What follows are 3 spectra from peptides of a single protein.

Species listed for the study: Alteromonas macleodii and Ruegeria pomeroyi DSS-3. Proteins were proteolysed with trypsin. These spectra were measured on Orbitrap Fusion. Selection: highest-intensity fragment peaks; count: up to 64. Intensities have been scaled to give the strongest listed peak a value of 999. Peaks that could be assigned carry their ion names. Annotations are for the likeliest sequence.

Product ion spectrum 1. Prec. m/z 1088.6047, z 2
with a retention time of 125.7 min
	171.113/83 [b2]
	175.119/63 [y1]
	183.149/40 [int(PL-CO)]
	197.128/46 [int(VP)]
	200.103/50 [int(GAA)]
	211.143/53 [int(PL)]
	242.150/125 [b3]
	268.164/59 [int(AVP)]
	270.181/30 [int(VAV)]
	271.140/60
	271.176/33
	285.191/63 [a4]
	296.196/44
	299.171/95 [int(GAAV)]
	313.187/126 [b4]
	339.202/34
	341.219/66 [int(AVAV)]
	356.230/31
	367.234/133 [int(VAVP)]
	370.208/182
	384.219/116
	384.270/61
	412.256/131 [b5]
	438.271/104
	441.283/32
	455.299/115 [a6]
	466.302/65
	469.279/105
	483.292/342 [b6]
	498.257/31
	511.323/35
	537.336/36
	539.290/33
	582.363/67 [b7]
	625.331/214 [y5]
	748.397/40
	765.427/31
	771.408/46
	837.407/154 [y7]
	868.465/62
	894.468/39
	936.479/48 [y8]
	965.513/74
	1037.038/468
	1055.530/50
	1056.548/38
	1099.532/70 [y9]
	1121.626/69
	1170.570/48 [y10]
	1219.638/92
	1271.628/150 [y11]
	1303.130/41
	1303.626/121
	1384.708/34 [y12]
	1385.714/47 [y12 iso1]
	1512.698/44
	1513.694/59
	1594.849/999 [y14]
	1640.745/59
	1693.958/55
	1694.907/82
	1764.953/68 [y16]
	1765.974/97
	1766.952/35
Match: LGAAVAVPLITAYVPDSYVTR
ID confidence: confident, 99%

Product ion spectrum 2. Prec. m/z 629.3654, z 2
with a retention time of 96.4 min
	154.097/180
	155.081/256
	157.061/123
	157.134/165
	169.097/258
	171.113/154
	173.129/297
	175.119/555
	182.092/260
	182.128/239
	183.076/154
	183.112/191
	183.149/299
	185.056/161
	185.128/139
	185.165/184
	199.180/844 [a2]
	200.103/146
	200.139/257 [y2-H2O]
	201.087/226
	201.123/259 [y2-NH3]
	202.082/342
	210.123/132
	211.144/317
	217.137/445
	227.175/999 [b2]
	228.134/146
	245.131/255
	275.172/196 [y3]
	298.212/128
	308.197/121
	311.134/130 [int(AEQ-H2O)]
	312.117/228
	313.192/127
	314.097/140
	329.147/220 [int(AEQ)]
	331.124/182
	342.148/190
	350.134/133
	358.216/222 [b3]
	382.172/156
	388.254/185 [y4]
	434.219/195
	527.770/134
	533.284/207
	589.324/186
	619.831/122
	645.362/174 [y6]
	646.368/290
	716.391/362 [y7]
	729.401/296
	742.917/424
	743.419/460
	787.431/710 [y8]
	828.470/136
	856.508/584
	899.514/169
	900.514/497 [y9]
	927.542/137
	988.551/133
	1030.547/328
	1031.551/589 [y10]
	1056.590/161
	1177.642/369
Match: LLMLAAEQLGAK
ID confidence: confident, 99%

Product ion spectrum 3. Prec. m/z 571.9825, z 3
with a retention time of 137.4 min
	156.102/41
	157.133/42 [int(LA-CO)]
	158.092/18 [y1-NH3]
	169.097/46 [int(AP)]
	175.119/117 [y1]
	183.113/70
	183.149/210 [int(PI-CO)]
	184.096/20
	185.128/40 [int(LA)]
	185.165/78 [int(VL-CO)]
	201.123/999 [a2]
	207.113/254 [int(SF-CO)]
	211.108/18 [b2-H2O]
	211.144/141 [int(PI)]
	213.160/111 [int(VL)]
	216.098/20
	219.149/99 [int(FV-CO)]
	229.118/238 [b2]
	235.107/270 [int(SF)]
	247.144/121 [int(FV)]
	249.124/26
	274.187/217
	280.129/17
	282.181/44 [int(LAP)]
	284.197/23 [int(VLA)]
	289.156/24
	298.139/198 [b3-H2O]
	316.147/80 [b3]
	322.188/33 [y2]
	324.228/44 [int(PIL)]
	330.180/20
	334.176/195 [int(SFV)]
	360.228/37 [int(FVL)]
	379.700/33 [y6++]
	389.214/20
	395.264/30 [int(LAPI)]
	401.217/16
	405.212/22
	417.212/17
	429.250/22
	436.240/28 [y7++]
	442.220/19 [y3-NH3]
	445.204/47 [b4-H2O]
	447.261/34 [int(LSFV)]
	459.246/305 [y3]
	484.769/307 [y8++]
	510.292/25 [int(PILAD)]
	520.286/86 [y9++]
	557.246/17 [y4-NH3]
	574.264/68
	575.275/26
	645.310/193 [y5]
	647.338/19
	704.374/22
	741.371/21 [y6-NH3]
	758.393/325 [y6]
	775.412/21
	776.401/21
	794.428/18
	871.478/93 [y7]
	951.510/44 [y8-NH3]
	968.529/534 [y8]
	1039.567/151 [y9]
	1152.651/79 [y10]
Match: DLSFVLAPILADHFR
ID confidence: confident, 99%

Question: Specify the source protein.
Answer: Esterase, putative (SPO1728, Q5LSN7, Ruegeria pomeroyi).

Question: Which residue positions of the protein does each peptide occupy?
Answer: DLSFVLAPILADHFR (70-84), LLMLAAEQLGAK (112-123), LGAAVAVPLITAYVPDSYVTR (176-196).

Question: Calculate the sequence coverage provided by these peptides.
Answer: covered=48; length=315 residues; coverage=15%